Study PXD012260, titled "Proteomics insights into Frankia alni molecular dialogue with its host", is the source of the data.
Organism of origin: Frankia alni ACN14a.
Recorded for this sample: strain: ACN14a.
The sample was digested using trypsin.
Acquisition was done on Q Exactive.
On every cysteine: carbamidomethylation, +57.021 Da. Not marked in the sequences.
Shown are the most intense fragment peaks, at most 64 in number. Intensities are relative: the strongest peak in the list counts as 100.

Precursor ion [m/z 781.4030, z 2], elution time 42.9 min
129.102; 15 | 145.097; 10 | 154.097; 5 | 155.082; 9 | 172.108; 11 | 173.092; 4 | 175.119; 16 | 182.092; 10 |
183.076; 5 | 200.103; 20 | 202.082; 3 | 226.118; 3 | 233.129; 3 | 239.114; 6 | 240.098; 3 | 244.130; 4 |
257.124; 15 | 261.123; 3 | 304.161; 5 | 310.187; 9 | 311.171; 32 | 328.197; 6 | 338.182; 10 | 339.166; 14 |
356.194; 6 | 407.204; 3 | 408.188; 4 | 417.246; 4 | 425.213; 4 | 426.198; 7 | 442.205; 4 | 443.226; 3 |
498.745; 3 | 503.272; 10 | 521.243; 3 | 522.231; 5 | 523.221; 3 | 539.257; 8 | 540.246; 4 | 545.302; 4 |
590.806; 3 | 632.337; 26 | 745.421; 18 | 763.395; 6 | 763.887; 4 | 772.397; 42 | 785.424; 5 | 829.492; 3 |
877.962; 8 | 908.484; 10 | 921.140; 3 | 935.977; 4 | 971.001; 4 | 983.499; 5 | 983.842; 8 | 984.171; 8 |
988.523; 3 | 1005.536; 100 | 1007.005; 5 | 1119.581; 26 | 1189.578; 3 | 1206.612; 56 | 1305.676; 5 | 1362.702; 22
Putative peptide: QAGVSNPYLSQIER
Est. probability: 99%
Modified residues: none; Precursor mass error: +1.2 ppm; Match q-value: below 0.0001; Protein match: DNA-binding protein (Partial match) (FRAAL0956, Q0RS43); Protein positions: 30-43; Species: Frankia alni; Observed mass: 1560.791 Da
Assigned peaks: {"y1": 175.119, "y2": 304.161, "y3": 417.246, "y4": 545.302, "y5": 632.337, "y6": 745.421, "y7": 908.484, "y8": 1005.536, "y8^2": 503.272, "y9": 1119.581, "y10": 1206.612, "y11": 1305.676, "y12": 1362.702, "b2": 200.103, "b3": 257.124, "b4": 356.194, "b5": 443.226, "y10-NH3": 1189.578, "b2-H2O": 182.092, "b2-NH3": 183.076, "b3-H2O": 239.114, "b3-NH3": 240.098, "b4-H2O": 338.182, "b4-NH3": 339.166, "b5-H2O": 425.213, "b5-NH3": 426.198, "b6-H2O": 539.257, "b6-NH3": 540.246, "a2": 172.108, "a4": 328.197, "precursor-H2O^2": 772.397, "int(SN)": 202.082, "int(GVS-H2O)": 226.118, "int(PY-CO)": 233.129, "int(GVS)": 244.130, "int(PY)": 261.123}